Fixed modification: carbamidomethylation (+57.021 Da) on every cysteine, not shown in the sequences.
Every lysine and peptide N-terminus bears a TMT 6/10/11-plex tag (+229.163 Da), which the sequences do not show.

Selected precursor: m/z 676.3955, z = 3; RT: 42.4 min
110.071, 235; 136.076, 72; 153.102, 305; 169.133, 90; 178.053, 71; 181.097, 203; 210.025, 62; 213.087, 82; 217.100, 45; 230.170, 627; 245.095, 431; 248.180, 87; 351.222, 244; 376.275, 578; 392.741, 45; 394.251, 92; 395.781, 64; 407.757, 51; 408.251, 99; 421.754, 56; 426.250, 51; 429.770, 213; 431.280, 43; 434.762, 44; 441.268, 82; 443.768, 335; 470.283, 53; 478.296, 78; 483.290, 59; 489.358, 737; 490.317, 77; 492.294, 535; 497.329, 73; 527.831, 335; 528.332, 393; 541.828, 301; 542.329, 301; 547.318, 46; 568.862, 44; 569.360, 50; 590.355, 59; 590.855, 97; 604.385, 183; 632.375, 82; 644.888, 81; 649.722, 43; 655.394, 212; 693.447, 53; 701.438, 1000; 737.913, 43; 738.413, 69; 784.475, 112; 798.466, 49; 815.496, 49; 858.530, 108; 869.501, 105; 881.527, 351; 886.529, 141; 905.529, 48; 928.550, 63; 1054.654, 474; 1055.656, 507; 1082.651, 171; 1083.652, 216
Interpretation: SRLQTAPVPM[+15.9949]PDLK (secure)
Formula: C84[13C]8H157N21[15N]2O25S | Monoisotopic mass: 2026.1651 Da | Bonds covered: 9 of 13 | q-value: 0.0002 | Neutral mass: 2026.165 Da | Stretches of unproven order: S1-T5
Interpreted peaks:
ion	m/z
int PD	213.087
int PM[+15.9949]-CO	217.100
whole tag	230.170
int PM[+15.9949]	245.095
y4++	351.222
y1	376.275
b5++	408.251
b6-H2O++	434.762
b6++	443.768
b7-H2O++	483.290
y2	489.358
b7++	492.294
b8++	541.828
b8++ isotope	542.329
b3-NH3	569.360
b9++	590.355
y3	604.385
y4	701.438
y5-CH4SO	784.475
b5-NH3	798.466
b5	815.496
a6	858.530
b6-NH3	869.501
y6-CH4SO	881.527
b6	886.529
a8	1054.654
a8 isotope	1055.656
b8	1082.651
b8 isotope	1083.652

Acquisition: The peptides come from proteins digested with trypsin.